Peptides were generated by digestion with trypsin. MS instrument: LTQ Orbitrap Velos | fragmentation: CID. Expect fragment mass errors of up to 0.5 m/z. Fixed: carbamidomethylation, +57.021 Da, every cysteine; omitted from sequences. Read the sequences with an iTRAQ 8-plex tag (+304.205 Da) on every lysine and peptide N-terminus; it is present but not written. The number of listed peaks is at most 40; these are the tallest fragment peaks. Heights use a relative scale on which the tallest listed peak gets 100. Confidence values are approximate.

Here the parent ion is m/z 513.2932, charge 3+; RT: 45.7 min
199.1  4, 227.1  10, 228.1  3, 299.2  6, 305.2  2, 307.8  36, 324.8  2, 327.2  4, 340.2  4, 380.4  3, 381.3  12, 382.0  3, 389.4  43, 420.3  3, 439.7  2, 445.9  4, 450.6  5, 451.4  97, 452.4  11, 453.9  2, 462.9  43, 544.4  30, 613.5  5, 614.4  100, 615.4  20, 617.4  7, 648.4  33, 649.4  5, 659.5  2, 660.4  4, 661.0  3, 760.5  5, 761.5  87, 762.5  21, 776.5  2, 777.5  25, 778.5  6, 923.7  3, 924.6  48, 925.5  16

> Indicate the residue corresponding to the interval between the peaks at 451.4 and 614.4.
The separation is 163.0, consistent with tyrosine (Y) at residue mass 163.1.

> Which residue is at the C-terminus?
Residue: lysine (K).

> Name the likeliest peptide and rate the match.
DLDIYYK
Match probability: 99%
Other possibilities: n/a

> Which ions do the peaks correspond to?
  307.8 y2^2
  381.3 b4^2
  389.4 y3^2
  420.3 b1
  445.9 y4^2
  451.4 y1
  452.4 y1 M+1
  462.9 b5^2
  544.4 b6^2
  614.4 y2
  615.4 y2 M+1
  648.4 b3
  649.4 b3 M+1
  760.5 y3-NH3
  761.5 b4
  762.5 b4 M+1
  777.5 y3
  778.5 y3 M+1
  924.6 b5
  925.5 b5 M+1

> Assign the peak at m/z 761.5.
Peak at m/z 761.5, assigned b4: the first 4 residues (DLDI), charge 1+.

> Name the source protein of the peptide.
DNA repair protein RAD50 (Rad50, Q9JIL8, Rattus norvegicus), residues 1120 to 1126.